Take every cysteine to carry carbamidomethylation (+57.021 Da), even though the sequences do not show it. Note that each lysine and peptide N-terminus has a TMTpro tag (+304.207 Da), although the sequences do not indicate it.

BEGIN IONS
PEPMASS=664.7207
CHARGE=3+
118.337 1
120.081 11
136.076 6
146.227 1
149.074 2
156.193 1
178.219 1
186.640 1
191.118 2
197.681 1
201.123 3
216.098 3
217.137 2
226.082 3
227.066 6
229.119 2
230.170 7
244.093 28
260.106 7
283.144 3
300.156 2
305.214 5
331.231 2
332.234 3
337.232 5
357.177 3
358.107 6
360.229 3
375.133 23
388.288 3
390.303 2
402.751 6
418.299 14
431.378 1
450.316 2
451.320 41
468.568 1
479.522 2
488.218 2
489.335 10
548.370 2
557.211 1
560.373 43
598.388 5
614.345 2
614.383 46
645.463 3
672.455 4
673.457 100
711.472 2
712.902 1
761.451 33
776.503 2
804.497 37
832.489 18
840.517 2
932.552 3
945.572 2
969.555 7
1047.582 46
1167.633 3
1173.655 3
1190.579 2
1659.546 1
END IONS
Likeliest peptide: IAALMQDLAFYK (confidence 99%)
Modified residues: only the fixed ones; Chemical formula: C81[13C]14H152N16[15N]4O23S; Mass error: -0.4 ppm; Explained intensity: 83%; Backbone bonds with an ion: 11 of 11
Ions assigned:
ion	m/z
F immonium	120.081
Y immonium	136.076
int(DL-28)	201.123
int(QD-28)	216.098
int(DL)	229.119
int(QD)	244.093
int(MQ)	260.106
int(DLA)	300.156
tag ion	305.214
int(QDL)	357.177
int(MQD)	375.133
a1	390.303
b1	418.299
y1	451.320
int(LMQD)	488.218
b2	489.335
b3	560.373
y2	614.383
a4	645.463
b4	673.457
y3	761.451
a5	776.503
b5	804.497
y4	832.489
b6	932.552
y5	945.572
b7	1047.582

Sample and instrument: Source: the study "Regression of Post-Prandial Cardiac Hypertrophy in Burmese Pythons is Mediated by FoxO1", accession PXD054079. Species sampled: Python bivittatus. Conditions of this sample: material: heart ventricle tissue; mixed: pooled feeding timepoints (TMT multiplex). Peptides were produced with trypsin as the protease. Instrument: Q Exactive HF-X. Peaks come from MaxQuant's processed lists, in which most multiply charged fragments are given as 1+.